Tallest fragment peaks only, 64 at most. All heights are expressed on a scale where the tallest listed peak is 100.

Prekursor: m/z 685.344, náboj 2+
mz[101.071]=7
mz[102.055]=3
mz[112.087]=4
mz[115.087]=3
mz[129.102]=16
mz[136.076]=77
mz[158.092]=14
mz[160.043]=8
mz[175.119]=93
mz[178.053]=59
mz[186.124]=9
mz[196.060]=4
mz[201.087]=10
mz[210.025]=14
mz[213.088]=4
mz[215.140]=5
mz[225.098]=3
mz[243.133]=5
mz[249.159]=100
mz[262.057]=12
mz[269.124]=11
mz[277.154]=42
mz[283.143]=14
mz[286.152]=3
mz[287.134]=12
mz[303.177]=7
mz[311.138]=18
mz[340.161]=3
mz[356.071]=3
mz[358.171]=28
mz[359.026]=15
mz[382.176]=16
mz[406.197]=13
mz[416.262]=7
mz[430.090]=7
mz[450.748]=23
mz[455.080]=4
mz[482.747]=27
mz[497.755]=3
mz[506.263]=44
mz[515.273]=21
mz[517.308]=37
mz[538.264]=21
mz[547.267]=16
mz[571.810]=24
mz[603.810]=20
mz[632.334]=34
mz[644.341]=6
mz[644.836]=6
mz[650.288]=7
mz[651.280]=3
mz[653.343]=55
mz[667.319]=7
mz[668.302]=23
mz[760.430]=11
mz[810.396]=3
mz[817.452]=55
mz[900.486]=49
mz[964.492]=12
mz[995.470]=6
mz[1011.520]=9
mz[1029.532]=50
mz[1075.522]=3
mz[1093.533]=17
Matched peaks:
y1 +R: 175.119
y2 +Q: 303.177
y3 +L: 416.262
y4 +T: 517.308
y5 +D: 632.334
y6 +K: 760.430
y7 +G: 817.452
y8 +M(+15.99): 964.492
y8^2+: 482.747
y9 +E: 1093.533
y9^2+: 547.267
y10^2+ +L: 603.810
b2 +YL: 277.154
b3 +E: 406.197
y1-NH3: 158.092
y2-NH3: 286.152
y8-CH4SO: 900.486
y8-CH4SO^2+: 450.748
y9-CH4SO: 1029.532
y9-H2O: 1075.522
y9-CH4SO^2+: 515.273
y9-H2O^2+: 538.264
y10-CH4SO^2+: 571.810
a2: 249.159
precursor-CH4SO^2+: 653.343
GK internal: 186.124
TL internal: 215.140
LE internal: 243.133
Imm-Q: 101.071
Imm-E: 102.055
Imm-R-NH3: 112.087
Imm-Y: 136.076
Call: YLEM(+15.99)GKDTLQR - high, 99%
Calculated mass: 1368.6708 Da
Explained intensity: 69%
Bond coverage: 10 of 10
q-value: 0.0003
Protein: MHC class I antigen (SLA-2, A0A7R8RIF5)
Precursor neutral mass: 1368.673 Da
Order not fixed by the main ion series: none

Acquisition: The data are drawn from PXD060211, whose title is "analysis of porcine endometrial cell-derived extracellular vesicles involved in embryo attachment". The material is from Sus scrofa domesticus. The protease here was trypsin. The data come from Q Exactive.